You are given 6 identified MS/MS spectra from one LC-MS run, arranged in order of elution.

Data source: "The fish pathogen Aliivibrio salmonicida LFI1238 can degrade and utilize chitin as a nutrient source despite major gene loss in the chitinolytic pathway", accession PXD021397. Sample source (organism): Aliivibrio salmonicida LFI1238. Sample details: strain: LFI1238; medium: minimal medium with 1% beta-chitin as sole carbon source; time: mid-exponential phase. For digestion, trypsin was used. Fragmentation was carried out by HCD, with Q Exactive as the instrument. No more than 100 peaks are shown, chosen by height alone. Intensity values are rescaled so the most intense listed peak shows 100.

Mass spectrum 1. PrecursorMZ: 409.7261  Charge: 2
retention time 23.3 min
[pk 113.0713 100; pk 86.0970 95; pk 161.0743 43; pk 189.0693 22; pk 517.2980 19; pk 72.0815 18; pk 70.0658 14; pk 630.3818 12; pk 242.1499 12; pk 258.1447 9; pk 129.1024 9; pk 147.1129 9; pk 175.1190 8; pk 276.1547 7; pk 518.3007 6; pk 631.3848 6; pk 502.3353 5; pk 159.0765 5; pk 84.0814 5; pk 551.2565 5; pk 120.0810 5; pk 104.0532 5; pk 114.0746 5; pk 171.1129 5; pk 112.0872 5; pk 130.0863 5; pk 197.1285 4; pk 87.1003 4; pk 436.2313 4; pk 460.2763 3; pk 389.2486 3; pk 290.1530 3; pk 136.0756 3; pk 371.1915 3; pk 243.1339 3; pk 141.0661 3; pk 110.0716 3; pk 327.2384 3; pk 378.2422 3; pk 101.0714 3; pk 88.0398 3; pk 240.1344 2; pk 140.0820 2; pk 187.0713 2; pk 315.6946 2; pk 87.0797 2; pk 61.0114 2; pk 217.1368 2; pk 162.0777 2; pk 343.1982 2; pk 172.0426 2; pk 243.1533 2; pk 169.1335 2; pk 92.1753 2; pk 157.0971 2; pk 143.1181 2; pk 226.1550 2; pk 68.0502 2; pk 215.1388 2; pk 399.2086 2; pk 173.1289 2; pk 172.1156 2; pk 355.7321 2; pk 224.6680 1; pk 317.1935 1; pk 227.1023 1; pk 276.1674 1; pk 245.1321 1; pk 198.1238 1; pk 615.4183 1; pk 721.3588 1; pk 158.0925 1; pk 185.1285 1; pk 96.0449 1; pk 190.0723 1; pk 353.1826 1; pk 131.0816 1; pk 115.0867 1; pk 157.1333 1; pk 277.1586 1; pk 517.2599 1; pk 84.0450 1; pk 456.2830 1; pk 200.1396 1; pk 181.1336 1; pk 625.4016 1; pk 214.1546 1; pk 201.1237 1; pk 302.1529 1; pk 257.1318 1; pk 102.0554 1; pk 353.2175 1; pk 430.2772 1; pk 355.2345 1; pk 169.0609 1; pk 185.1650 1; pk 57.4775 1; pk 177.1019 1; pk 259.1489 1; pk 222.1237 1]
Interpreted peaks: 84.0450 imm(E-18), 84.0814 imm(K-17), 86.0970 imm(L/I), 87.1003 imm(L/I) isotope, 102.0554 imm(E), 104.0532 imm(M), 129.1024 y_1-18, 130.0863 y_1-17, 143.1181 LG-28 internal, 147.1129 y_1, 157.1333 AL-28 internal, 161.0743 a_2, 162.0777 a_2 isotope, 171.1129 LG internal, 172.1156 LG internal isotope, 185.1285 AL internal, 189.0693 b_2, 190.0723 b_2 isotope, 215.1388 LE-28 internal, 217.1368 ML-28 internal, 242.1499 LGA internal, 243.1339 LE internal, 243.1533 LGA internal isotope, 245.1321 ML internal, 258.1447 y_2-18, 259.1489 y_2-18 isotope, 276.1547 y_2, 277.1586 y_2 isotope, 302.1529 b_3, 315.6946 y_6^2+, 355.2345 LGAL internal, 371.1915 GALE internal, 460.2763 y_4, 517.2980 y_5, 518.3007 y_5 isotope, 630.3818 y_6, 631.3848 y_6 isotope
Rank 1: GMLGALEK
Assignment confidence: almost certain, 99%
Theoretical neutral mass: 817.4368 Da; Error: +1.1 ppm; Share of listed intensity explained: 54%

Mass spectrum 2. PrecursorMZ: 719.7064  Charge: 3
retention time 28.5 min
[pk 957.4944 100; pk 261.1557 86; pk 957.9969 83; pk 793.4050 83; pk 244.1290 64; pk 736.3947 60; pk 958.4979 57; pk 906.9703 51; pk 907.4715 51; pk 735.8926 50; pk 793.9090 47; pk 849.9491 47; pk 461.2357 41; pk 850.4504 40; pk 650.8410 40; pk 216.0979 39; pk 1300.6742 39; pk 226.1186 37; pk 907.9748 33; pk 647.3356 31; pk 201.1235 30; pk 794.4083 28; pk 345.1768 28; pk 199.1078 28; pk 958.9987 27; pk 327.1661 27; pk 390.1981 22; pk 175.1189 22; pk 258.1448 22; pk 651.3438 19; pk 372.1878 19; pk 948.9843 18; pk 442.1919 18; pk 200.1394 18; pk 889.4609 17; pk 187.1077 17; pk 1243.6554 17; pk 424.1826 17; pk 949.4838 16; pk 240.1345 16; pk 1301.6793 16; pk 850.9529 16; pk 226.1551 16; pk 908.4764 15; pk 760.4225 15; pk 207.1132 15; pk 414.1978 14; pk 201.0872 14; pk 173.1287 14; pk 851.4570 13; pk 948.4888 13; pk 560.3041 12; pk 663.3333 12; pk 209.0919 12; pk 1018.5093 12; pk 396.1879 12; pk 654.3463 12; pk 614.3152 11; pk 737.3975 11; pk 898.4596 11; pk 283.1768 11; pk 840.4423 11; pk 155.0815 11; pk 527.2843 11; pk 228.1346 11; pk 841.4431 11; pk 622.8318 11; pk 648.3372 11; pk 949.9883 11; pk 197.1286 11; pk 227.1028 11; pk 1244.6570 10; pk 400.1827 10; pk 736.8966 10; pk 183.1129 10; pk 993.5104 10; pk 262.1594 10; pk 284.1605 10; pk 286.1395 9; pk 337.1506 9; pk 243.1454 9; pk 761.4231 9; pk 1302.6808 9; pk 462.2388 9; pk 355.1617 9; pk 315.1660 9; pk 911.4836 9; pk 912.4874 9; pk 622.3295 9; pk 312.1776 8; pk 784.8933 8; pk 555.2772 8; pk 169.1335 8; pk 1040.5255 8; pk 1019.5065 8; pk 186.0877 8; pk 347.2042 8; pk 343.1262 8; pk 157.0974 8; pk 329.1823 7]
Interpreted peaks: 155.0815 GP internal, 157.0974 GV internal, 173.1287 VT-28 internal, 183.1129 VT-18 internal, 187.1077 SV internal, 200.1394 NL-28 internal, 201.0872 AE internal, 201.1235 VT internal, 216.0979 TN internal, 226.1186 b_3-18, 226.1551 PK internal, 228.1346 NL internal, 240.1345 KE-18 internal, 243.1454 y_2-18, 244.1290 b_3, 258.1448 KE internal, 261.1557 y_2, 262.1594 y_2 isotope, 283.1768 GPK internal, 286.1395 LDG internal, 315.1660 y_6-18^2+, 327.1661 b_4-18, 329.1823 TNL internal, 345.1768 b_4, 372.1878 y_3-18, 390.1981 y_3, 400.1827 NLDG internal, 414.1978 VAEN internal, 442.1919 b_5-17, 461.2357 y_4, 462.2388 y_4 isotope, 555.2772 b_6-17, 560.3041 y_5, 622.3295 y_11^2+, 622.8318 y_11^2+ isotope, 647.3356 y_6, 648.3372 y_6 isotope, 650.8410 y_12^2+, 651.3438 y_12^2+ isotope, 735.8926 y_14^2+, 736.3947 y_14^2+ isotope, 736.8966 y_14^2+ 2nd isotope, 737.3975 y_14^2+ 3rd isotope, 760.4225 y_7, 761.4231 y_7 isotope, 784.8933 y_15-17^2+, 793.4050 y_15^2+, 793.9090 y_15^2+ isotope, 794.4083 y_15^2+ 2nd isotope, 849.9491 y_16^2+, 850.4504 y_16^2+ isotope, 850.9529 y_16^2+ 2nd isotope, 851.4570 y_16^2+ 3rd isotope, 889.4609 y_8, 898.4596 y_17-17^2+, 906.9703 y_17^2+, 907.4715 y_17^2+ isotope, 907.9748 y_17^2+ 2nd isotope, 908.4764 y_17^2+ 3rd isotope, 948.4888 y_18-18^2+, 948.9843 b_19^2+, 949.4838 b_19^2+ isotope, 949.9883 b_19^2+ 2nd isotope, 957.4944 y_18^2+, 957.9969 y_18^2+ isotope, 958.4979 y_18^2+ 2nd isotope, 958.9987 y_18^2+ 3rd isotope, 1018.5093 y_9, 1019.5065 y_9 isotope, 1243.6554 y_11, 1244.6570 y_11 isotope, 1300.6742 y_12, 1301.6793 y_12 isotope, 1302.6808 y_12 2nd isotope
Rank 1: SGVTNLDGIGPKEEISVAENK
Assignment confidence: almost certain, 99%
Theoretical neutral mass: 2156.0961 Da; Error: +0.6 ppm; Share of listed intensity explained: 86%

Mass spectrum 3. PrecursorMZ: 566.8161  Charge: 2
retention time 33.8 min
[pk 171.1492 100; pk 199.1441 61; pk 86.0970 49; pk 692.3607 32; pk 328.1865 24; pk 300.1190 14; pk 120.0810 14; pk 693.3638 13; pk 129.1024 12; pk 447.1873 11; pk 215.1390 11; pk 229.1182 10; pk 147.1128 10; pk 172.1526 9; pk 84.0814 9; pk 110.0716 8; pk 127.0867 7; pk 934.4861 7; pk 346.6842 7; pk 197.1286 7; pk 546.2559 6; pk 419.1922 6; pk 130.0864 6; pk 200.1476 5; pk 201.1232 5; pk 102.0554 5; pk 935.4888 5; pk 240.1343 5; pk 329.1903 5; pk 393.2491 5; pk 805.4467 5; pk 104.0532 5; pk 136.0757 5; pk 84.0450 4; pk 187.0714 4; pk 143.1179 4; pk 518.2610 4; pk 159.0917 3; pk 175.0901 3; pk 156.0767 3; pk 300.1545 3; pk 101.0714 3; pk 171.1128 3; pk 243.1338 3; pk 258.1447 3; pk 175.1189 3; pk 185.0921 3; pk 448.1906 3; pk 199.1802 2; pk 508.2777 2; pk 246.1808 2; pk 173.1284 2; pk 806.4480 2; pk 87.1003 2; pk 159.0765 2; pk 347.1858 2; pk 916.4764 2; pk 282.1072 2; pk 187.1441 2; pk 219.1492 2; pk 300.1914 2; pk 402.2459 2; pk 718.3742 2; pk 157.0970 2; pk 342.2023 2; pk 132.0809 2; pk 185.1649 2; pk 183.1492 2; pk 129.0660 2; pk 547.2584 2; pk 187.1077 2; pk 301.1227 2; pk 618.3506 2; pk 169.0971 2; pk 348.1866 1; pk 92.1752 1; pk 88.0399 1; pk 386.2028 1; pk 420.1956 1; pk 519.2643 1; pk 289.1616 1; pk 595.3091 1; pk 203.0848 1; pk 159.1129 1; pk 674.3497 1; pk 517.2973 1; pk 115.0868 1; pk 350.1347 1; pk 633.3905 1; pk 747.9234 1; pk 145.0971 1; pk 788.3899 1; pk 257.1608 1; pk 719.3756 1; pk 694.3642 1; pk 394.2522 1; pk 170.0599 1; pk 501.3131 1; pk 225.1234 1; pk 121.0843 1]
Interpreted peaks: 84.0450 imm(E-18), 84.0814 imm(K-17), 86.0970 imm(L/I), 87.1003 imm(L/I) isotope, 88.0399 imm(D), 102.0554 imm(E), 120.0810 imm(F), 121.0843 imm(F) isotope, 129.1024 y_1-18, 130.0864 y_1-17, 147.1128 y_1, 157.0970 PS-28 internal, 171.1492 a_2, 172.1526 a_2 isotope, 185.0921 PS internal, 199.1441 b_2, 200.1476 b_2 isotope, 201.1232 VE-28 internal, 215.1390 EI-28 internal, 225.1234 EI-18 internal, 229.1182 VE internal, 243.1338 EI internal, 246.1808 y_2, 282.1072 PSD-18 internal, 300.1190 PSD internal, 300.1914 a_3, 301.1227 PSD internal isotope, 328.1865 b_3, 329.1903 b_3 isotope, 342.2023 VEI internal, 346.6842 y_6^2+, 347.1858 y_6^2+ isotope, 350.1347 SDF internal, 393.2491 y_3, 394.2522 y_3 isotope, 447.1873 PSDF internal, 448.1906 PSDF internal isotope, 508.2777 y_4, 546.2559 PSDFV internal, 547.2584 PSDFV internal isotope, 595.3091 y_5, 674.3497 y_6-18, 692.3607 y_6, 693.3638 y_6 isotope, 694.3642 y_6 2nd isotope, 805.4467 y_7, 806.4480 y_7 isotope, 916.4764 y_8-18, 934.4861 y_8, 935.4888 y_8 isotope
Rank 1: VVEIPSDFVK
Assignment confidence: almost certain, 99%
Theoretical neutral mass: 1131.6176 Da; Error: +0.1 ppm; Share of listed intensity explained: 79%

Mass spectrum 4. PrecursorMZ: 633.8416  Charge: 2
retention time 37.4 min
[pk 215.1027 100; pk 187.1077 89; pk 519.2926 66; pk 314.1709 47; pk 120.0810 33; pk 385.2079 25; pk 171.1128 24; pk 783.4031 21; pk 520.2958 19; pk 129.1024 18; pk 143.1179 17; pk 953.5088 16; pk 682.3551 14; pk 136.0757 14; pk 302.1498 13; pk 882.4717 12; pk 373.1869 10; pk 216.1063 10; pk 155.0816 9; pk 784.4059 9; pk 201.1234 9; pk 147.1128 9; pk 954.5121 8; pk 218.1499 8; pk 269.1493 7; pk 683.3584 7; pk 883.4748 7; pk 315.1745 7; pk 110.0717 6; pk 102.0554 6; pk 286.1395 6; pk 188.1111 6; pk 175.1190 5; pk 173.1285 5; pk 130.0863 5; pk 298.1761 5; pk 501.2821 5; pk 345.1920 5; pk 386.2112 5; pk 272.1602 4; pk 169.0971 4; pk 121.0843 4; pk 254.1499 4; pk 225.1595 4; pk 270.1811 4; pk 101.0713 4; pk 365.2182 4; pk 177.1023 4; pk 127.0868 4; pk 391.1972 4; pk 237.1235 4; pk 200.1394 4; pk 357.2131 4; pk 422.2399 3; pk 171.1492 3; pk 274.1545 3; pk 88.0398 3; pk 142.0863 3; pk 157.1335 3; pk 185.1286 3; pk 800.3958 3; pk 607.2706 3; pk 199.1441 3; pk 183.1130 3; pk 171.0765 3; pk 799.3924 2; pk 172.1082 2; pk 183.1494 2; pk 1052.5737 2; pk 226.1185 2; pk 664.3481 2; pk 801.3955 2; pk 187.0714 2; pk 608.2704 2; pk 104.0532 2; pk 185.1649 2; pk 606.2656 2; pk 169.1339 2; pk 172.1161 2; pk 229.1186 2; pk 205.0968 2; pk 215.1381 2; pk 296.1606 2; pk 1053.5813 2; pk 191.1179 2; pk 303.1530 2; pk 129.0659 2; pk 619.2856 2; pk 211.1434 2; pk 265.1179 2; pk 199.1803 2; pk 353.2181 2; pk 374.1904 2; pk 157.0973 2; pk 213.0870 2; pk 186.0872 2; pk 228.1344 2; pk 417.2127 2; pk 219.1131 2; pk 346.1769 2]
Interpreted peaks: 88.0398 a_1, 120.0810 imm(F), 121.0843 imm(F) isotope, 127.0868 PG-28 internal, 129.1024 y_1-18, 130.0863 y_1-17, 136.0757 imm(Y), 143.1179 VA-28 internal, 147.1128 y_1, 155.0816 PG internal, 171.1128 VA internal, 171.1492 VV-28 internal, 172.1161 VA internal isotope, 177.1023 GF-28 internal, 187.1077 a_2, 188.1111 a_2 isotope, 191.1179 FA-28 internal, 199.1441 VV internal, 200.1394 y_2-18, 201.1234 y_2-17, 205.0968 GF internal, 215.1027 b_2, 216.1063 b_2 isotope, 218.1499 y_2, 219.1131 FA internal, 237.1235 TY-28 internal, 254.1499 AVT-18 internal, 265.1179 TY internal, 270.1811 VVA internal, 272.1602 AVT internal, 296.1606 b_3-18, 302.1498 PGF internal, 303.1530 PGF internal isotope, 314.1709 b_3, 315.1745 b_3 isotope, 357.2131 a_4, 365.2182 y_3, 373.1869 PGFA internal, 374.1904 PGFA internal isotope, 385.2079 b_4, 386.2112 b_4 isotope, 422.2399 y_4, 519.2926 y_5, 520.2958 y_5 isotope, 682.3551 y_6, 683.3584 y_6 isotope, 783.4031 y_7, 784.4059 y_7 isotope, 882.4717 y_8, 883.4748 y_8 isotope, 953.5088 y_9, 954.5121 y_9 isotope, 1052.5737 y_10, 1053.5813 y_10 isotope
Rank 1: DVVAVTYPGFAK
Assignment confidence: almost certain, 99%
Theoretical neutral mass: 1265.6656 Da; Error: +2.4 ppm; Share of listed intensity explained: 83%

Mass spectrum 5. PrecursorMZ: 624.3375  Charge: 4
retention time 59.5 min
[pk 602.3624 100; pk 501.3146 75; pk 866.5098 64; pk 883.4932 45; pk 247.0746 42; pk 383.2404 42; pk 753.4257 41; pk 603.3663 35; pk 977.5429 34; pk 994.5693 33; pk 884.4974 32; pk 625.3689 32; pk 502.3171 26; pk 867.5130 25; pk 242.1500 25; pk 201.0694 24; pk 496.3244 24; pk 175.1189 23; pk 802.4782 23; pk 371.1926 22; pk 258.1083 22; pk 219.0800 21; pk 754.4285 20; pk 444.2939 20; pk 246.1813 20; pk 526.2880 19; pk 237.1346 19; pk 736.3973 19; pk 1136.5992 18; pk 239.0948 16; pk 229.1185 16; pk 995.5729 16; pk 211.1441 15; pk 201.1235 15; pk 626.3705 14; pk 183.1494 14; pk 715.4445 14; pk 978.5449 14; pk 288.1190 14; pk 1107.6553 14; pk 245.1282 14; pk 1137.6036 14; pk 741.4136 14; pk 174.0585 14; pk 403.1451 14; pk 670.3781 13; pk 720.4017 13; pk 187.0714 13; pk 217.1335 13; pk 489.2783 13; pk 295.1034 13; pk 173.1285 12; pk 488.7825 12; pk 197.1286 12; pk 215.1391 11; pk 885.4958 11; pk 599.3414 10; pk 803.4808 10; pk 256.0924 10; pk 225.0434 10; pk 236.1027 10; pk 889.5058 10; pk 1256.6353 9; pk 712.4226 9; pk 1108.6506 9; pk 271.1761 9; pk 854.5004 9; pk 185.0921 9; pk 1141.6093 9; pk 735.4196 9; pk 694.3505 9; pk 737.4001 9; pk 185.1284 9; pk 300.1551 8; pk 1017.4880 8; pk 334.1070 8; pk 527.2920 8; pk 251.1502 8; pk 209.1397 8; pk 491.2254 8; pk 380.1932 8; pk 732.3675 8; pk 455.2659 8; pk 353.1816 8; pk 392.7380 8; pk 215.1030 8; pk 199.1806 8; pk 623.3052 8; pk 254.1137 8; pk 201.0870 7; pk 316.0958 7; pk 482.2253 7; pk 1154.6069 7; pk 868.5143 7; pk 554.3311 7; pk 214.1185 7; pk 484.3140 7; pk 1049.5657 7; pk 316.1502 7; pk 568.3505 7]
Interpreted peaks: 219.0800 a_2, 246.1813 y_2, 247.0746 b_2, 258.1083 DAA internal, 288.1190 SAE internal, 300.1551 LDA internal, 316.0958 b_3-18, 334.1070 b_3, 353.1816 LQE-18 internal, 371.1926 LQE internal, 380.1932 EIH internal, 383.2404 y_3, 403.1451 DSAE internal, 484.3140 IKEL internal, 488.7825 y_8-18^2+, 489.2783 y_8-17^2+, 496.3244 y_4, 554.3311 y_9^2+, 735.4196 y_6-18, 736.3973 y_6-17, 737.4001 y_6-17 isotope, 753.4257 y_6, 754.4285 y_6 isotope, 866.5098 y_7, 867.5130 y_7 isotope, 868.5143 y_7 2nd isotope, 977.5429 y_8-17, 978.5449 y_8-17 isotope, 994.5693 y_8, 995.5729 y_8 isotope, 1017.4880 b_9, 1107.6553 y_9, 1108.6506 y_9 isotope
Rank 1: MDSAEIKELLDAALQLQEIHVK
Assignment confidence: almost certain, 99%
Theoretical neutral mass: 2493.3149 Da; Error: +2.4 ppm; Share of listed intensity explained: 37%
Probable second peptide in the scan: IPFPITVDPSSITGGVIR [z=3] - 175.1189 y_1, 211.1441 b_2, 444.2939 y_4, 455.2659 b_4, 501.3146 y_5, 568.3505 b_5, 602.3624 y_6, 715.4445 y_7, 802.4782 y_8, 883.4932 b_8, 889.5058 y_9, 1154.6069 b_11

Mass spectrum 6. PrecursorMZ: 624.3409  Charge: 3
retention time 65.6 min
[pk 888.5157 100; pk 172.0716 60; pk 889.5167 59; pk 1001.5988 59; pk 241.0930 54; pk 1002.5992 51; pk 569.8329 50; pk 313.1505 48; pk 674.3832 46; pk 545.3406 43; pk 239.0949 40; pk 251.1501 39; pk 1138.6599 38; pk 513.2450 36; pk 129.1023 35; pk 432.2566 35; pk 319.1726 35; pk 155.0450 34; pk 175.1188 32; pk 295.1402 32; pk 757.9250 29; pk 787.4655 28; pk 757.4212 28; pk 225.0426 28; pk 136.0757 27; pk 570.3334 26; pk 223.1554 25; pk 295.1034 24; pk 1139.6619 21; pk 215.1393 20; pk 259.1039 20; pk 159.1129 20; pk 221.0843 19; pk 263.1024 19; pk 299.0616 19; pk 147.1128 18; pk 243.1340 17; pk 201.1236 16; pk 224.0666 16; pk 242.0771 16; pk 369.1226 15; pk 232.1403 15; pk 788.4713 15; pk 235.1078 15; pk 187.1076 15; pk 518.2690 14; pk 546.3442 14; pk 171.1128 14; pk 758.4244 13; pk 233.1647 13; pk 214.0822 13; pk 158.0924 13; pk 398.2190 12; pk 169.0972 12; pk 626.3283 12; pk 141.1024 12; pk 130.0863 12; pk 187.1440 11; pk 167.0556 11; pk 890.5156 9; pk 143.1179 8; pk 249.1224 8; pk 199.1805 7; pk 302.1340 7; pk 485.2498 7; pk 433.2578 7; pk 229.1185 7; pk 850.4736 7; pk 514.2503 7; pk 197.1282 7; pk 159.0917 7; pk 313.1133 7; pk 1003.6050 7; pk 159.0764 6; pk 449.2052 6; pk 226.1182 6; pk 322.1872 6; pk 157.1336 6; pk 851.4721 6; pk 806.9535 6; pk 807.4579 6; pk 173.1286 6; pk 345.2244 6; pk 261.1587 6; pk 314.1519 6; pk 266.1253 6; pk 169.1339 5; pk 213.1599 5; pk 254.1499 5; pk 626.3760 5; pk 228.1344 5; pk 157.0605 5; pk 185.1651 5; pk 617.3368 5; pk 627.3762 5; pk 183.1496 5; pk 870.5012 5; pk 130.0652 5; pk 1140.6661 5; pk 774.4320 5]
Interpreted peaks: 155.0450 b_2-17, 158.0924 y_1-17, 159.1129 SV-28 internal, 169.0972 SV-18 internal, 172.0716 b_2, 173.1286 LS-28 internal, 175.1188 y_1, 187.1076 SV internal, 187.1440 IT-28 internal, 197.1282 IT-18 internal, 201.1236 LS internal, 215.1393 IT internal, 223.1554 IH-28 internal, 232.1403 y_2, 233.1647 FI-28 internal, 235.1078 DF-28 internal, 241.0930 b_3-18, 242.0771 b_3-17, 243.1340 IE internal, 251.1501 IH internal, 259.1039 b_3, 261.1587 FI internal, 263.1024 DF internal, 302.1340 SVD internal, 319.1726 y_3, 398.2190 FIH internal, 432.2566 y_4, 433.2578 y_4 isotope, 449.2052 SVDF internal, 513.2450 DFIH internal, 514.2503 DFIH internal isotope, 545.3406 y_5, 546.3442 y_5 isotope, 569.8329 y_10^2+, 570.3334 y_10^2+ isotope, 626.3760 y_11^2+, 674.3832 y_6, 757.4212 y_13^2+, 757.9250 y_13^2+ isotope, 758.4244 y_13^2+ 2nd isotope, 787.4655 y_7, 788.4713 y_7 isotope, 806.9535 y_14^2+, 807.4579 y_14^2+ isotope, 850.4736 y_15^2+, 870.5012 y_8-18, 888.5157 y_8, 889.5167 y_8 isotope, 890.5156 y_8 2nd isotope, 1001.5988 y_9, 1002.5992 y_9 isotope, 1003.6050 y_9 2nd isotope, 1138.6599 y_10, 1139.6619 y_10 isotope, 1140.6661 y_10 2nd isotope
Rank 1: GNSVDFIHITIELLSGR
Assignment confidence: almost certain, 99%
Theoretical neutral mass: 1869.9949 Da; Error: +3.2 ppm; Share of listed intensity explained: 70%